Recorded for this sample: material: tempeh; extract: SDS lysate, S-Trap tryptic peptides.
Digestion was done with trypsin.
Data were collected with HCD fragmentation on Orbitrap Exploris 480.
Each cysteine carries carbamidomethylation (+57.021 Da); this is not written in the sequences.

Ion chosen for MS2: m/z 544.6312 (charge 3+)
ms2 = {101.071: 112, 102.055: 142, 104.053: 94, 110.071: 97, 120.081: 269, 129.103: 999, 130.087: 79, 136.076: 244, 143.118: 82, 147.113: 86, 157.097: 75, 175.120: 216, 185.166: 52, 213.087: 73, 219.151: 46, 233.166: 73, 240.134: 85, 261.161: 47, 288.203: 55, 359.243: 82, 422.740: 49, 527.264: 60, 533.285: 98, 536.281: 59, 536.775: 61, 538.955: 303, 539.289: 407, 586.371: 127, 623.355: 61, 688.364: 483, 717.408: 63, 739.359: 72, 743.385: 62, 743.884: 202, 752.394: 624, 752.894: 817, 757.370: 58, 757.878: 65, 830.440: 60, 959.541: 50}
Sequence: KQMERELMNLAIR (99%)
Modifications: none | Calculated mass: 1630.8647 Da | Error: +4.3 ppm | Explained intensity: 58% | Bond coverage: 8 of 12 | Measured neutral mass: 1630.872 Da | Stretches of unproven order: M3-R5, E6-L7, N9-L10
Fragment ions: imm Q = 101.071, imm E = 102.055, imm M = 104.053, y1 = 175.120, b2-NH3 = 240.134, y2 = 288.203, y3 = 359.243, precursor-NH3+++ = 538.955, precursor-NH3+++ M+1 = 539.289, y5 = 586.371, y11++ = 688.364, y6 = 717.408, y12-H2O++ = 743.385, y12-NH3++ = 743.884, y12++ = 752.394, y12++ M+1 = 752.894, y8 = 959.541